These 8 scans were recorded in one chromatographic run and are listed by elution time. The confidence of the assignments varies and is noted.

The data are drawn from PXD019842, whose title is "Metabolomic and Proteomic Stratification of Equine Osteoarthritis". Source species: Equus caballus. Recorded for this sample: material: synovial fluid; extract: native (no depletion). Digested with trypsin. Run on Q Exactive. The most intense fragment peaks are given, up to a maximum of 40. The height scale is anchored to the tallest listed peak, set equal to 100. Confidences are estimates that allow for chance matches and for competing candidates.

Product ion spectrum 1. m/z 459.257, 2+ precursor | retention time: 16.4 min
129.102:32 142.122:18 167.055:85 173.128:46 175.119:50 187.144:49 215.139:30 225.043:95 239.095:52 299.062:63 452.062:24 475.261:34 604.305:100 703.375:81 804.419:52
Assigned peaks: 175.119 y1; 187.144 a2; 215.139 b2; 475.261 y3; 703.375 y5; 804.419 y6
Peptide: ITDLK[+57.0215]DR
Conf.: 50%
Other possibilities: ITDLKD[+57.0215]R 20%; other 30%
Positional isomers that this scan does not fully resolve.

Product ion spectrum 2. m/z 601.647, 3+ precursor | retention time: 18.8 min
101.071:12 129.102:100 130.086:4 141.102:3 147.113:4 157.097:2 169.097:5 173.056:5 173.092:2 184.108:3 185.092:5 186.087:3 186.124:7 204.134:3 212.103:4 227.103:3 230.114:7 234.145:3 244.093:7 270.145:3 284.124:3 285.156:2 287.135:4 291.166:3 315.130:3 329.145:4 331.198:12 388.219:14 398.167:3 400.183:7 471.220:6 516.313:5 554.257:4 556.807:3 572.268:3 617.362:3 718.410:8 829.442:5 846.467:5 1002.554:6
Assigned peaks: none
Peptide: not identified

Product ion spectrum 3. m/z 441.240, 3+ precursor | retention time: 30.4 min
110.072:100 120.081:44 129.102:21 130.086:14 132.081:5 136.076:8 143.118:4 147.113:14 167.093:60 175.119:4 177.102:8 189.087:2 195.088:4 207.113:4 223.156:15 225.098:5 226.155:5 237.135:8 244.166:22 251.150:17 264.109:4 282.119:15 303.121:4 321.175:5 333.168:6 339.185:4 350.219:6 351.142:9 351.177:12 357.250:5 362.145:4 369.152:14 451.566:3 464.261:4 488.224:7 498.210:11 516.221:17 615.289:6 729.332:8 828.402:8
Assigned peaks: 110.072 Imm-H; 120.081 Imm-F; 129.102 y1-H2O; 130.086 y1-NH3; 147.113 y1; 167.093 a1; 195.088 b1; 223.156 int HL-CO; 226.155 y2-H2O; 237.135 int VH; 244.166 y2; 251.150 int HL; 264.109 b2-H2O; 282.119 b2; 350.219 int VHL; 351.142 b3-H2O; 351.177 int NVH; 357.250 y3; 369.152 b3; 464.261 int NVHL; 488.224 a4; 498.210 b4-H2O; 516.221 b4; 615.289 b5; 729.332 b6; 828.402 b7
Peptide: [+57.0215]-HSSFVNVHLPK
Conf.: 60%
Other possibilities: H[+57.0215]SSFVNVHLPK 30%
Positional isomers that this scan does not fully resolve.

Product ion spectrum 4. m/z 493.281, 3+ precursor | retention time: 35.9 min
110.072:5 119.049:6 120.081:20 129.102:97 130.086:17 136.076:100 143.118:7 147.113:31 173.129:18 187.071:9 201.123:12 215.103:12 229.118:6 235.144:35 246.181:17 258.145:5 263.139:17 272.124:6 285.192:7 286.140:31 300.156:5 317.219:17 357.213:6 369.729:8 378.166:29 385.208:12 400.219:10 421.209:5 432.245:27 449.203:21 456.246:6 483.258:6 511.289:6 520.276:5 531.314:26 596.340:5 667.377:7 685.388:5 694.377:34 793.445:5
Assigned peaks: 129.102 a1; 130.086 y1-NH3; 136.076 Imm-Y; 147.113 y1; 173.129 int TV-CO; 187.071 int DA; 201.123 int TV; 215.103 int VD; 229.118 int DL; 235.144 int VY-CO; 246.181 y2; 263.139 int VY; 285.192 b2; 286.140 int VDA; 300.156 int DLA; 317.219 y3; 357.213 int KDL; 378.166 int YVD; 385.208 int VDAV; 400.219 b3; 432.245 y4; 449.203 int YVDA; 531.314 y5; 667.377 b6-H2O; 685.388 b6; 694.377 y6; 793.445 y7
Peptide: [+57.0215]-VKDLATVYVDAVK
Conf.: 55%
Other possibilities: VK[+57.0215]DLATVYVDAVK 15%; other 30%
Positional isomers that this scan does not fully resolve.

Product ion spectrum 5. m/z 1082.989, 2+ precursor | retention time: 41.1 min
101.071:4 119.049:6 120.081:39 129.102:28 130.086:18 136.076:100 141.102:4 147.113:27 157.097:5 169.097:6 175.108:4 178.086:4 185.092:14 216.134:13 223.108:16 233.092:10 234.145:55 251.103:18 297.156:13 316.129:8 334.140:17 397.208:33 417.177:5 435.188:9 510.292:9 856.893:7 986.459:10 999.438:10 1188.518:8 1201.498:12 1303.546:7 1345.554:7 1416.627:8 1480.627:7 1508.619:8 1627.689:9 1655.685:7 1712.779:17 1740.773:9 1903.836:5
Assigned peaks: 101.071 Imm-Q; 120.081 Imm-F; 129.102 y1-H2O; 130.086 y1-NH3; 136.076 Imm-Y; 141.102 int PA-CO; 147.113 y1; 169.097 int PA; 216.134 y2-H2O; 223.108 a2; 233.092 b2-H2O; 234.145 y2; 251.103 b2; 297.156 int PAQ; 334.140 b3-H2O; 397.208 y3; 435.188 b4-H2O; 510.292 y4; 856.893 y15²⁺; 1188.518 y10; 1201.498 b11; 1303.546 y11; 1345.554 b13; 1416.627 y12; 1480.627 a14; 1508.619 b14; 1627.689 a15; 1655.685 b15; 1712.779 y15
Peptide: YSTTPAQLDSDGSYFLYSK with a sodium ion in place of a proton (+21.982 Da); the site is not settled
Conf.: 90%

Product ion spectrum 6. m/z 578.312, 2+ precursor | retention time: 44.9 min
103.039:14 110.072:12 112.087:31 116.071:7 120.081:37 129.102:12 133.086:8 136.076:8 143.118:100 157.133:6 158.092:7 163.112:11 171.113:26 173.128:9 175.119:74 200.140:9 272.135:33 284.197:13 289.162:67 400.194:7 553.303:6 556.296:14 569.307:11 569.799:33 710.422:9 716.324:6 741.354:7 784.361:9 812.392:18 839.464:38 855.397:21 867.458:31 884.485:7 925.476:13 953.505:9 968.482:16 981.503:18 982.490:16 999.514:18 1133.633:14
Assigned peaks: 112.087 Imm-R-NH3; 120.081 Imm-F; 143.118 a2; 158.092 y1-NH3; 171.113 b2; 175.119 y1; 272.135 y2-NH3; 284.197 b3; 289.162 y2; 569.307 parent-H2O²⁺; 569.799 parent-NH3²⁺; 784.361 y6-NH3; 839.464 a8; 855.397 y7-NH3; 867.458 b8; 953.505 a9; 968.482 y8-NH3; 981.503 b9
Peptide: GILATFLENR and a sodium ion in place of a proton (+21.982 Da), position not fixed by the fragments
Conf.: 25%
Other possibilities: other 75%

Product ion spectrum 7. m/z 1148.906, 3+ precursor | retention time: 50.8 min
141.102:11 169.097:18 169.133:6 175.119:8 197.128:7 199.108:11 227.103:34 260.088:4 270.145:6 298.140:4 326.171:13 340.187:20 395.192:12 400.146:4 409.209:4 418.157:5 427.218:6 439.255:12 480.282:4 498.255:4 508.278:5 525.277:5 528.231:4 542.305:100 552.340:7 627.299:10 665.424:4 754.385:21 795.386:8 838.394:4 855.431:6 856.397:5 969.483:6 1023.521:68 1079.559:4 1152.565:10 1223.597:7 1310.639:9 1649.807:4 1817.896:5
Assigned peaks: 141.102 int AP-CO; 169.097 int AP; 169.133 int PV-CO; 175.119 y1; 197.128 int PV; 199.108 int TP; 227.103 int PE; 260.088 b3; 270.145 int PAT; 298.140 int APE; 326.171 int PVE; 340.187 int PEL; 395.192 int PAPE; 400.146 b5-H2O; 418.157 b5; 427.218 int PELS; 439.255 int PVEL; 498.255 int PELSA; 508.278 int PAPEL; 525.277 y6-NH3; 542.305 y6; 552.340 int PVELL; 627.299 int PELSAE; 665.424 int PVELLL; 754.385 y8; 838.394 b9-H2O; 855.431 y9; 856.397 b9; 969.483 b10; 1023.521 y11; 1152.565 y12; 1223.597 y13; 1310.639 y14; 1649.807 y17; 1817.896 y19
Peptide: SGDSAPVELLLSDETLPAPELSAEPATPDPAAGAR
Conf.: 90%

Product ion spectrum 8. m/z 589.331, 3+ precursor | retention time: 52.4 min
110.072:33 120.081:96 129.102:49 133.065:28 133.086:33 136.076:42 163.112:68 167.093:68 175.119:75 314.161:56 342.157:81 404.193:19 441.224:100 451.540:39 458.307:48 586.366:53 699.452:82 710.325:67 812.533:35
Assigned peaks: 110.072 Imm-H; 120.081 Imm-F; 167.093 a1; 175.119 y1; 314.161 a2; 342.157 b2; 404.193 b7²⁺; 441.224 b3; 458.307 y4; 586.366 y5; 699.452 y6; 710.325 b6; 812.533 y7
Peptide: [+57.0215]-HFVPGDPFLLQALVR
Conf.: 40%
Other possibilities: H[+57.0215]FVPGDPFLLQALVR 30%; other 30%
Positional isomers that this scan does not fully resolve.